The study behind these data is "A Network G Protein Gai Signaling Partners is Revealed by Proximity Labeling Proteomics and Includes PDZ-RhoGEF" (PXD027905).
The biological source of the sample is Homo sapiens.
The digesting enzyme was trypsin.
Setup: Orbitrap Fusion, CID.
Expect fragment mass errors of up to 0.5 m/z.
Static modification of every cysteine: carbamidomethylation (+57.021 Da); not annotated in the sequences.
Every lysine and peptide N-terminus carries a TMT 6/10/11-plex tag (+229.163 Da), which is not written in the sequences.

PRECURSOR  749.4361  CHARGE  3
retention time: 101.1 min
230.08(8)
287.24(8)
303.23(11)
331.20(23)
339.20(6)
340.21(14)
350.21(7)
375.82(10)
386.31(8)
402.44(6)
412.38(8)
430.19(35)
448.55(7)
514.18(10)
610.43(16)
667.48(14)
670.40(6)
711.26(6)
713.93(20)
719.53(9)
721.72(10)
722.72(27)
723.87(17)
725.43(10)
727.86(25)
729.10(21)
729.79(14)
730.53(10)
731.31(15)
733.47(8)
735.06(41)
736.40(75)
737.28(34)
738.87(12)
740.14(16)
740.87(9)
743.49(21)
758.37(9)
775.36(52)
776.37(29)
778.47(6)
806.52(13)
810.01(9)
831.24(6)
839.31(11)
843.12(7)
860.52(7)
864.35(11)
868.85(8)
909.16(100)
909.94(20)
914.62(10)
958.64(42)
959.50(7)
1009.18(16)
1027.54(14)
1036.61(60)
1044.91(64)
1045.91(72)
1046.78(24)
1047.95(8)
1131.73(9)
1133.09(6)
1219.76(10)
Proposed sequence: TVPATSQLSKPGTTMLR
Estimated confidence: firm, 99%
Modified residues: only the fixed ones; Elemental formula: C92[13C]8H174N24[15N]2O29S; Backbone bonds with an ion: 9 of 16; Organism: Homo sapiens; Neutral mass: 2245.286 Da
Peaks accounted for: 775.36 = y7 | 1219.76 = y9 | 610.43 = y9^2 | 731.31 = y11^2 | 860.52 = y14^2 | 909.16 = y15^2 | 958.64 = y16^2 | 331.20 = b1 | 430.19 = b2 | 350.21 = b5^2 | 1027.54 = b8 | 514.18 = b8^2 | 736.40 = b10^2 | 864.35 = b13^2 | 1036.61 = b16^2 | 303.23 = a1 | 758.37 = y7-NH3 or a6 | 914.62 = b14^2 or b7 | 743.49 = prec-H2O^3 | 776.37 = y7 13C